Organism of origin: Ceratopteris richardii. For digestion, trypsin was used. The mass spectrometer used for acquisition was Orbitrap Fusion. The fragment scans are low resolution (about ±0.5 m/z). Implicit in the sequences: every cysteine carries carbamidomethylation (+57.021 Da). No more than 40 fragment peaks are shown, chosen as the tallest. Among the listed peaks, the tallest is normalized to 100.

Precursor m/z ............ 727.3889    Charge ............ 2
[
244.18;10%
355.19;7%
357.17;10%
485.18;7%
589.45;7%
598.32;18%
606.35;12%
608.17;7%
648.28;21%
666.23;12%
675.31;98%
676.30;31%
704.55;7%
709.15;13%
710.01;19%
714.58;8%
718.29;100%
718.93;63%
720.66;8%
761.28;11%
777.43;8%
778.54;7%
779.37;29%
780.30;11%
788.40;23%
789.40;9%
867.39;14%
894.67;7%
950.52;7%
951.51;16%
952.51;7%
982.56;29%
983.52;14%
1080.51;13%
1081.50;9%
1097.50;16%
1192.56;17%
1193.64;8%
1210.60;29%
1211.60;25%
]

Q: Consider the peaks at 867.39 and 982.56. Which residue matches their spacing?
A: The gap amounts to 115.17; the matching residue is aspartate (D) at residue mass 115.03.

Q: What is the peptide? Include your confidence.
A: EENVDFHLLLPK
Estimated confidence: 0.99

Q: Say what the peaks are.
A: 244.18 y2, 357.17 y3, 720.66 y6, 867.39 y7, 982.56 y8, 598.32 y10^2+, 1097.50 b9, 1210.60 b10, 589.45 y10-18^2+, 355.19 b3-18, 1080.51 b9-17, 1192.56 b10-18, 718.29 precursor-18^2+, 983.52 y8 isotope, 1081.50 b9-17 isotope, 1211.60 b10 isotope

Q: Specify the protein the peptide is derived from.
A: Uncharacterized protein (KP509_34G040700, A0A8T2QKG9), residues 143 to 154.

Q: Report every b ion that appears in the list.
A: b9 and b10.

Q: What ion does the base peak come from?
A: The peak at m/z 718.29 is the ion precursor-18^2+, which here means the whole peptide after loss of water.